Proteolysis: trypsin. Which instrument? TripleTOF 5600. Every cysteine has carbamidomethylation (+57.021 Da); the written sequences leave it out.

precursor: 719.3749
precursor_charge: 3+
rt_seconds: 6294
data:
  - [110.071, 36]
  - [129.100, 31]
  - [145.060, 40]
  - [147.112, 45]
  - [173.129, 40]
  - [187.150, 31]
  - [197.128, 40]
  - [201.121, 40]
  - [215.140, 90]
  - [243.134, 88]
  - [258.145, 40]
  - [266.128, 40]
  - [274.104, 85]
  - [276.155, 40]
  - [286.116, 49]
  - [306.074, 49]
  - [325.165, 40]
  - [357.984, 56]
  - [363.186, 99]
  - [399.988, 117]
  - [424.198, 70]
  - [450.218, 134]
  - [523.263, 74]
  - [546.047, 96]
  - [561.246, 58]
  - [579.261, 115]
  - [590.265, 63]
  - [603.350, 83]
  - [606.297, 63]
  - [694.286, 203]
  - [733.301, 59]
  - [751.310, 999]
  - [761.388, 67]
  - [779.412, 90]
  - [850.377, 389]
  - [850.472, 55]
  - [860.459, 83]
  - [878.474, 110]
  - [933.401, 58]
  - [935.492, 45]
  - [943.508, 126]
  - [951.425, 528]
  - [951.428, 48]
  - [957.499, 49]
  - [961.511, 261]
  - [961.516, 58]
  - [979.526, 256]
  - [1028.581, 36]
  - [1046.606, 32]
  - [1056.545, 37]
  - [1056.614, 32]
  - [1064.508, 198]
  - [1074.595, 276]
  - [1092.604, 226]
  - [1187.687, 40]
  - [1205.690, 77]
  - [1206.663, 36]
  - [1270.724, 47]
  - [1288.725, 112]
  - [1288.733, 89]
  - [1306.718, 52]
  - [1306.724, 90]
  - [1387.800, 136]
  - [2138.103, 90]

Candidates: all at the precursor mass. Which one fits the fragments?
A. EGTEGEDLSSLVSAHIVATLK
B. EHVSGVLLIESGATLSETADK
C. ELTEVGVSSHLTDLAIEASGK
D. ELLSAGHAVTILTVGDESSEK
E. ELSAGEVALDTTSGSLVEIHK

Candidate D. b and y ions that find a matching peak: 1 for A, 1 for B, 3 for C, 19 for D and 4 for E.

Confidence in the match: almost certain, 99%
Explained peaks:
ion	m/z
imm H	110.071
y1	147.112
a2	215.140
b2	243.134
y2-H2O	258.145
y2	276.155
y3	363.186
y4	450.218
y5-H2O	561.246
y5	579.261
b12 2+	603.350
y6	694.286
y7-H2O	733.301
y7	751.310
b8-H2O	761.388
b8	779.412
y8	850.377
a9	850.472
b9-H2O	860.459
b9	878.474
y9	951.428
y19 2+	957.499
b10-H2O	961.511
b10	979.526
y10	1064.508
b11-H2O	1074.595
b11	1092.604
b12-H2O	1187.687
b12	1205.690
b13-H2O	1288.725
b13	1306.724
b14-H2O	1387.800